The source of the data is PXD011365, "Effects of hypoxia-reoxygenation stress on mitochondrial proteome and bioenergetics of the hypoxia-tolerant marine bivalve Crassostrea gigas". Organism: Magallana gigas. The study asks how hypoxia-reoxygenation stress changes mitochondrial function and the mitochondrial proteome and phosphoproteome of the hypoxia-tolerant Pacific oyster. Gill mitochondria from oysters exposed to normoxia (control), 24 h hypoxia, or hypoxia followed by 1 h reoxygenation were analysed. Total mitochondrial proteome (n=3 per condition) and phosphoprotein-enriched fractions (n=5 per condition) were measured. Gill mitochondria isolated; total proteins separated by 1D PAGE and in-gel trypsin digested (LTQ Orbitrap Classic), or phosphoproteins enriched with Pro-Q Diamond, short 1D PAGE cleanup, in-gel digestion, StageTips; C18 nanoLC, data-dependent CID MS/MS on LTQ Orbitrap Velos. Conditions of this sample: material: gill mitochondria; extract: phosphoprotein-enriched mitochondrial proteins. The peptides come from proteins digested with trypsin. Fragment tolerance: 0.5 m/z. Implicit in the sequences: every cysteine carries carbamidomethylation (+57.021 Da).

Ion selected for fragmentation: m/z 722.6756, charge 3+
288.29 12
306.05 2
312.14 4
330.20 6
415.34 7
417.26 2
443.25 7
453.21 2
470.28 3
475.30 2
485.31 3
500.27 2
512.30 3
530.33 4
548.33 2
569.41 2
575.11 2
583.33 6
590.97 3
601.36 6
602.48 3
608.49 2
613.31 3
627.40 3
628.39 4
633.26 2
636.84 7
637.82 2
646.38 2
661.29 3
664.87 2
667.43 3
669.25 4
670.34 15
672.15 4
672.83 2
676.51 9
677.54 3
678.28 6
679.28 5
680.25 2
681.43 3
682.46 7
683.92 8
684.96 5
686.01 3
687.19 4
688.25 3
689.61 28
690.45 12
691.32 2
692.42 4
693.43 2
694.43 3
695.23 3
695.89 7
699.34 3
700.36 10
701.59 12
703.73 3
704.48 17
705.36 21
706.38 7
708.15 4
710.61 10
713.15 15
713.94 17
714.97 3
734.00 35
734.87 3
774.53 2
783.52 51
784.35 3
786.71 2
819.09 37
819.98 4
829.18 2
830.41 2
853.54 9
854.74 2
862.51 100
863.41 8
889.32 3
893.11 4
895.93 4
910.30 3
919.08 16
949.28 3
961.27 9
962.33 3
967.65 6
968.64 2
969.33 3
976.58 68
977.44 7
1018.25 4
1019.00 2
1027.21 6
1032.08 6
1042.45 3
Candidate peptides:
1. LTDISAVNGETDSKTGNSNN[Deamidated]K	35%
2. LTDISAVNGETDSKTGNSN[Deamidated]NK	35%
3. LTDISAVNGETDSKTGN[Deamidated]SNNK	10%
4. LTDISAVN[Deamidated]GETDSKTGNSNNK	5%
The site of the modification is ambiguous.
Fragment annotation, assuming the first: 734.00 is y14++; 783.52 is y15++; 819.09 is y16++; 862.51 is y17++; 919.08 is y18++; 976.58 is y19++; 330.20 is b3+; 443.25 is b4+; 530.33 is b5+; 601.36 is b6+; 700.36 is b7+; 853.54 is y17-H2O++ or b9-H2O+; 602.48 is b6+ isotope